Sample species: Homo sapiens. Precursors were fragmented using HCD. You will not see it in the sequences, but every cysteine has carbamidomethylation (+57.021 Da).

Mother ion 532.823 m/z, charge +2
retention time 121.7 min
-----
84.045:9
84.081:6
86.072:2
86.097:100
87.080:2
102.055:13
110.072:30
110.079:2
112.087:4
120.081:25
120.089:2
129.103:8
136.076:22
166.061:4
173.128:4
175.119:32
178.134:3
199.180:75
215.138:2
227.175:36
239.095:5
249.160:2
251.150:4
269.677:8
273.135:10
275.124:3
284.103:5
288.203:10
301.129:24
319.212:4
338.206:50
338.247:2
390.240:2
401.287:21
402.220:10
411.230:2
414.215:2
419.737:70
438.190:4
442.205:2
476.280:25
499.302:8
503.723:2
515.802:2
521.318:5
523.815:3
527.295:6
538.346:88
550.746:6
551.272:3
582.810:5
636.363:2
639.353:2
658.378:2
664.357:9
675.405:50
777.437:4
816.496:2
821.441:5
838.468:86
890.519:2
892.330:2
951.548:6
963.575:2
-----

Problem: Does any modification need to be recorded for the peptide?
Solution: The answer is no.

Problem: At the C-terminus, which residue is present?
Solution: Arginine, R.

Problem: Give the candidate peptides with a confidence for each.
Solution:
#1 LIYHHLLR (near certain)

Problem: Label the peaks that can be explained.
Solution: 86.097: Imm-L/I; 110.072: Imm-H; 112.087: Imm-R-NH3; 136.076: Imm-Y; 175.119: y1; 199.180: a2; 227.175: b2; 251.150: int(HL); 269.677: y4(2+); 273.135: int(YH-CO); 275.124: int(HH); 288.203: y2; 301.129: int(YH); 338.206: y5(2+); 390.240: b3; 401.287: y3; 414.215: int(IYH); 419.737: y6(2+); 438.190: int(YHH); 476.280: y7(2+); 499.302: a4; 521.318: y4-NH3; 523.815: precursor-H2O(2+); 527.295: b4; 538.346: y4; 551.272: int(IYHH); 636.363: a5; 658.378: y5-NH3; 664.357: b5; 675.405: y5; 777.437: b6; 821.441: y6-NH3; 838.468: y6; 890.519: b7; 951.548: y7

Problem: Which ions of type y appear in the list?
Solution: y1, y2, y3, y4, y5, y6 and y7.